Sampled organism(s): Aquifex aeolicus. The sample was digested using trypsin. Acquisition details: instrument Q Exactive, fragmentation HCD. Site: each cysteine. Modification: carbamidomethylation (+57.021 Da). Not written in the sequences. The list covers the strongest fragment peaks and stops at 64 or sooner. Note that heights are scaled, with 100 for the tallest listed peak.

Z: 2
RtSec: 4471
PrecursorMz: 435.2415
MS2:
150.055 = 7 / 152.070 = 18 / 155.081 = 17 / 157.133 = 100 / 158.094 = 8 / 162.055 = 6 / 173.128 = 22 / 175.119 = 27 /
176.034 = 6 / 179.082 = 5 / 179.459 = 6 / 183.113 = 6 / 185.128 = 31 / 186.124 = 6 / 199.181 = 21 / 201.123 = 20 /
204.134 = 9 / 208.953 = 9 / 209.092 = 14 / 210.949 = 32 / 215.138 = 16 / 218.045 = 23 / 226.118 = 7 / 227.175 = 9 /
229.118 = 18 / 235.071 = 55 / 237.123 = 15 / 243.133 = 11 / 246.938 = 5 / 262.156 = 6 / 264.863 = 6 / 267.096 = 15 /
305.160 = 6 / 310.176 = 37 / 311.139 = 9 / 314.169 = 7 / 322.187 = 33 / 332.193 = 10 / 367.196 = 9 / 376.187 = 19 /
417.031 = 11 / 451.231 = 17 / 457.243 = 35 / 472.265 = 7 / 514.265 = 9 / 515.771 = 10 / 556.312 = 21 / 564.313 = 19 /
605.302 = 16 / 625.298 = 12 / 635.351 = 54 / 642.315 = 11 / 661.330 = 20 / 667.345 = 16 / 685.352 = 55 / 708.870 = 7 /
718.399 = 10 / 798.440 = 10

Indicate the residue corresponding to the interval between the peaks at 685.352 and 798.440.
The spacing of 113.088 matches leucine or isoleucine (L/I), whose residue mass is 113.084.

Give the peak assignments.
310.176 is y2 +YK, 457.243 is y3 +F, 556.312 is y4 +V, 685.352 is y5 +E, 798.440 is y6 +L, 185.128 is b2 +AL, 314.169 is b3 +E, 667.345 is y5-H2O, 157.133 is a2, 376.187 is int. EVF

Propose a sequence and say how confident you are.
ALEVFYK (confidence 0.99)

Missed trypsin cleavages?
Count: 0.

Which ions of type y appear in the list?
y2, y3, y4, y5 and y6.

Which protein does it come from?
Bifunctional chorismate mutase/prephenate dehydratase (pheA, O67085), residues 294 to 300.